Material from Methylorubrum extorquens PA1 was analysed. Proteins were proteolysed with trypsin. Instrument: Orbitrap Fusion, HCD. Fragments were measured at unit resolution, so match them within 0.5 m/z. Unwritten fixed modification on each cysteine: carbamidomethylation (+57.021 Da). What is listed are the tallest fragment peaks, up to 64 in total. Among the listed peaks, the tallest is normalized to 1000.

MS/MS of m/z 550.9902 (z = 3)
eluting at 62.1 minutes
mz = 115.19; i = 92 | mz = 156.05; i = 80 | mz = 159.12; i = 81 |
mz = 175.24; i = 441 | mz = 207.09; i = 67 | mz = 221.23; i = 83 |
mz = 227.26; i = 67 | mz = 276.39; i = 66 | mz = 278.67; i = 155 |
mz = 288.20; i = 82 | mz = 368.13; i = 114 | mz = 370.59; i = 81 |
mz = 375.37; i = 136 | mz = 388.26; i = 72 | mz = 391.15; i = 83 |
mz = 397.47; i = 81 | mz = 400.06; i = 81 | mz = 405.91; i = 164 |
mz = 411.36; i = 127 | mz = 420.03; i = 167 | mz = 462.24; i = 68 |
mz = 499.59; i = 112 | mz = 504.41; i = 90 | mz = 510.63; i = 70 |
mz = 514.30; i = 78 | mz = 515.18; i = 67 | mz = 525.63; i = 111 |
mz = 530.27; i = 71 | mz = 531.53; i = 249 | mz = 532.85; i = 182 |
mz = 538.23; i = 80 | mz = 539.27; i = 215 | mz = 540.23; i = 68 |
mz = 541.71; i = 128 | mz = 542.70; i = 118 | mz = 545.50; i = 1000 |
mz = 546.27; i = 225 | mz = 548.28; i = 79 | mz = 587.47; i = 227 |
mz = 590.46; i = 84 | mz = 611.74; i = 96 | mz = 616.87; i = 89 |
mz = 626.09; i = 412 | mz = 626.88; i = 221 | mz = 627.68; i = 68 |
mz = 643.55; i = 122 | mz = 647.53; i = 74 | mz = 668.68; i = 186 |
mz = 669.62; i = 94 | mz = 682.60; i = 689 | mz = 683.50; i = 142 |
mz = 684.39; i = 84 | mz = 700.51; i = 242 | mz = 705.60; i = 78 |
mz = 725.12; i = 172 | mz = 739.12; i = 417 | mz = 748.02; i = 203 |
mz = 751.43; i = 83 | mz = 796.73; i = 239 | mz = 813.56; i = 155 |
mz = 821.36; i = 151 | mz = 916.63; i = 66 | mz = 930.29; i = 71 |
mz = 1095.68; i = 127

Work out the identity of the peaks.
175.24 (y1 +R), 288.20 (y2 +I), 587.47 (y4 +WL), 700.51 (y5 +L), 813.56 (y6 +I), 1095.68 (y9 +PNA), 548.28 (y9^2+), 748.02 (y12^2+ +QDR), 278.67 (b4^2+), 420.03 (b7^2+ +PNA), 532.85 (b9^2+ +IL), 626.09 (b10^2+ +W), 682.60 (b11^2+ +L), 739.12 (b12^2+ +I), 375.37 (b6-18^2+), 616.87 (b10-18^2+), 159.12 (imm W)

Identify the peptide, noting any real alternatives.
  RQDRPNAILWLIR: 99%